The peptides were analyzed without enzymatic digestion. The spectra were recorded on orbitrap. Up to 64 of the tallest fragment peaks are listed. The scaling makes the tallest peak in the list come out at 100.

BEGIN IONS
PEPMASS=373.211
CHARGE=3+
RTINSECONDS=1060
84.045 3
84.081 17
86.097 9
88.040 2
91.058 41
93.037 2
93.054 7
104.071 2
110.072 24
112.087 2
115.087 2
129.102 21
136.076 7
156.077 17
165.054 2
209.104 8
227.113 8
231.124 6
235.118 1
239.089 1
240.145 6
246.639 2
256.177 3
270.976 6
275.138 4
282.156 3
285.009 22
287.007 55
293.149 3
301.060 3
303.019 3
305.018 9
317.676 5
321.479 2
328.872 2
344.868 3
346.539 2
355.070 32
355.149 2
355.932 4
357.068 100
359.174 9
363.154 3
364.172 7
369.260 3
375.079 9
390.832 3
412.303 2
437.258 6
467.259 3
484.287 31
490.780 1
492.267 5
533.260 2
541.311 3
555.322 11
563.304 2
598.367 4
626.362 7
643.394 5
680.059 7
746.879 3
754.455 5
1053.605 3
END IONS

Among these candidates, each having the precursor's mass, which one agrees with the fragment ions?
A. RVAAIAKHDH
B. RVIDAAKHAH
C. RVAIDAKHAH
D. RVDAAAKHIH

B
Matched b and y ions stand at 2 for A, 14 for B, 11 for C and 2 for D.

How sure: 0.99
Labelled peaks: 84.08 immonium K-17; 86.10 immonium L/I; 88.04 immonium D; 110.07 immonium H; 112.09 immonium R-17; 156.08 y1; 209.10 y2-18; 227.11 y2; 246.64 y4(2+); 256.18 b2; 282.16 y5(2+); 317.68 y6(2+); 364.17 y3; 369.26 b3; 437.26 b8-18(2+); 467.26 b4-17; 484.29 b4; 492.27 y4; 555.32 b5; 563.30 y5; 598.37 a6; 626.36 b6; 754.46 b7